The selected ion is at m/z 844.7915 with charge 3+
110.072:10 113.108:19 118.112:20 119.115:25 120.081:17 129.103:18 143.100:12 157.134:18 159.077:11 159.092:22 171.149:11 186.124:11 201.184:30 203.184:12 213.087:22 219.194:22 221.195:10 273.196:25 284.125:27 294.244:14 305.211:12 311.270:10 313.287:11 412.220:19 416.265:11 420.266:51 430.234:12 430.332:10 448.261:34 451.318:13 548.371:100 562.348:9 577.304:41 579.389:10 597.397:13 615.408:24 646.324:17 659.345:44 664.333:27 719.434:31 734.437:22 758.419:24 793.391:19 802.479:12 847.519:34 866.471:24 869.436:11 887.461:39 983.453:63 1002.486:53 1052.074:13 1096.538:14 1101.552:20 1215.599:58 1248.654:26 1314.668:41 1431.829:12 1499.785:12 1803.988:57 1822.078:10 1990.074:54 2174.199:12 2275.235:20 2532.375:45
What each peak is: {"y12^2": 734.437, "b21^2": 887.461}
Matches:
- (+42.01)-AAGAGTAGPASGPGVVRDPAASQPRK(+144.10) (60%)
- (+144.10)-QC(+57.02)SK(+144.10)AFPVYSSYLRHEK(+144.10) (15%)
Another sequence also explains some of the peaks.
Measured neutral mass: 2531.353 Da

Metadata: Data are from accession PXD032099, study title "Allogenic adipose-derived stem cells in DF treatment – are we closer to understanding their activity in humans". Sampled organism(s): Homo sapiens. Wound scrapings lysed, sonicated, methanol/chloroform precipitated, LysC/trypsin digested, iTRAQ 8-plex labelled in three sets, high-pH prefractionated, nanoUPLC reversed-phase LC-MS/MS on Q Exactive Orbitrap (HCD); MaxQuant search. Sample details: material: wound scraping; clinical group: neuropathic diabetic foot ulcer. Proteolysis was carried out with trypsin. Spectra from Q Exactive. Fragments with a clear isotope pattern were recalculated as singly charged ions.